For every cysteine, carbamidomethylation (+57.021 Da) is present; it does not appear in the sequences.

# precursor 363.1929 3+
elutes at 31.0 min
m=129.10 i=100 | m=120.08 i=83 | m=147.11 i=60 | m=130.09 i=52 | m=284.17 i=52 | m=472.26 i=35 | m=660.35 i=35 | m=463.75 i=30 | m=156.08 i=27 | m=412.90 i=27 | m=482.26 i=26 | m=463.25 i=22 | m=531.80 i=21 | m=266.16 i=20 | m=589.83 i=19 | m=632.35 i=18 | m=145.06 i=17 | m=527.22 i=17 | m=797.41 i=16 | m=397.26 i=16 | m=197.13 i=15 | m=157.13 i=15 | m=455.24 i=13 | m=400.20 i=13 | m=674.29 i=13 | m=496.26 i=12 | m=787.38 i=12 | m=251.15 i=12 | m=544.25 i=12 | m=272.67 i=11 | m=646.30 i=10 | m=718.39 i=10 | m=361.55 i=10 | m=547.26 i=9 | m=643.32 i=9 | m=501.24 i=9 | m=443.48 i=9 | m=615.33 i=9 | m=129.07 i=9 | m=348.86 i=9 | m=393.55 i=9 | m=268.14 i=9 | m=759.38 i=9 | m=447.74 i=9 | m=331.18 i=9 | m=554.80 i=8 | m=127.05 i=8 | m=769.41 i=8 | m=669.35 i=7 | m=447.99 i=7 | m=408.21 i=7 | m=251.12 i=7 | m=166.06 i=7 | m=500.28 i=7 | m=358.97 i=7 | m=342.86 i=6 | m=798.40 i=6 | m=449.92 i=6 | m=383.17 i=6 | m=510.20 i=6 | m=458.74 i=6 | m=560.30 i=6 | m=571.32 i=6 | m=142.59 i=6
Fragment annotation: imm. F 120.08, y1-H2O+ 129.10, y1-NH3+ 130.09, y2++ 142.59, b1+ 145.06, y1+ 147.11, internal IH 251.15, y2-H2O+ 266.16, y4++ 272.67, y2+ 284.17, y3+ 397.26, internal QRD 400.20, y7-H2O++ 463.25, y7-NH3++ 463.75, y7++ 472.26, b4-NH3+ 527.22, b4+ 544.25, internal QRDF 547.26, b5-NH3+ 674.29, b6-NH3+ 787.38
Putative IDs:
  [+43.0058]-TQRDFIHK 0.90
Mods: carbamylation on the N-terminus; Calculated monoisotopic mass: 1086.5570 Da; Error: -0.2 ppm; Source protein: Zinc finger protein Xfin-like (LOC113504581, A0A7E5WRG6); Residues: 568-575; Protein's organism: Trichoplusia ni; Order not shown by the fragments: Q2-D4

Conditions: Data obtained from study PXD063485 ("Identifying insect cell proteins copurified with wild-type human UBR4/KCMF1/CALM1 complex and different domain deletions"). The sample derives from Trichoplusia ni. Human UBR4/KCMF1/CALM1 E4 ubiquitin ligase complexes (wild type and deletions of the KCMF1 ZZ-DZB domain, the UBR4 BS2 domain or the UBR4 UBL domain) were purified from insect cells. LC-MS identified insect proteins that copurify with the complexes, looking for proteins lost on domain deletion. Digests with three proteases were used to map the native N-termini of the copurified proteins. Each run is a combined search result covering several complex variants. Sample details: strain: High Five cells; material: purified recombinant human UBR4/KCMF1/CALM1 complex with copurified insect proteins; extract: HisTrap affinity and size-exclusion purification. The digestion used trypsin. MS instrument: Orbitrap Exploris 480 | fragmentation: HCD.